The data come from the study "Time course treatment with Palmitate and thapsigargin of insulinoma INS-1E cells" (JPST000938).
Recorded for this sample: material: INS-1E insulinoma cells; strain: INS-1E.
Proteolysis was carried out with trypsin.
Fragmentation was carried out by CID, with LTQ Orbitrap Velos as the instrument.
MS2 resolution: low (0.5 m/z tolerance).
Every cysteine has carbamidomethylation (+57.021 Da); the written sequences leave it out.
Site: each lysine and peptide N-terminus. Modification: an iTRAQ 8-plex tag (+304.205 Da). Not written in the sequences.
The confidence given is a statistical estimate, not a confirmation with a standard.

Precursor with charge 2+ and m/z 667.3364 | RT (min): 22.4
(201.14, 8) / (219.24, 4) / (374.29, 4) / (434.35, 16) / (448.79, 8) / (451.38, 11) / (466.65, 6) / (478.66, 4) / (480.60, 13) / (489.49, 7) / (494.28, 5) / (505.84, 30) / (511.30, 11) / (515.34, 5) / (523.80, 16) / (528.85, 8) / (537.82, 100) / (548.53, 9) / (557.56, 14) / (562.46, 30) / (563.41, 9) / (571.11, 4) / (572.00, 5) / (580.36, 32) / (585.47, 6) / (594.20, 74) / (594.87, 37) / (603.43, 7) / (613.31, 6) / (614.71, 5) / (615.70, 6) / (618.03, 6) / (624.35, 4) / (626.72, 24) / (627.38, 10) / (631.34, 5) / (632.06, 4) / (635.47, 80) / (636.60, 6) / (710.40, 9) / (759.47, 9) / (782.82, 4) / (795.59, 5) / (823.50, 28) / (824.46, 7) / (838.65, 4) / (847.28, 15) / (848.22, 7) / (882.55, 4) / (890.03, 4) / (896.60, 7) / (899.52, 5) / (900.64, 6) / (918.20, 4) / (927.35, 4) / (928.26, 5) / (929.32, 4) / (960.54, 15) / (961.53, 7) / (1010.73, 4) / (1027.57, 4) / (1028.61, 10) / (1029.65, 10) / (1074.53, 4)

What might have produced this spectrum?
EEM(+15.99)IHNLQ (firm, 99%)

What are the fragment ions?
374.29 (y3 +NLQ), 511.30 (y4 +H), 624.35 (y5 +I), 900.64 (y7 +EM(+15.99)), 434.35 (b1 +E), 563.41 (b2 +E), 710.40 (b3 +M(+15.99)), 823.50 (b4 +I), 960.54 (b5 +H), 1074.53 (b6 +N), 537.82 (b6^2), 494.28 (y4-17), 882.55 (y7-18), 824.46 (b4+i), 961.53 (b5+i)

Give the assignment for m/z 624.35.
For m/z 624.35, the assignment is y5: the last 5 residues (IHNLQ), charge 1+.

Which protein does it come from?
26S proteasome non-ATPase regulatory subunit 12 (Psmd12, Q5XIC6, Rattus norvegicus), residues 449 to 456 (shared; other genes: 1).

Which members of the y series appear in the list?
y3, y4, y5 and y7.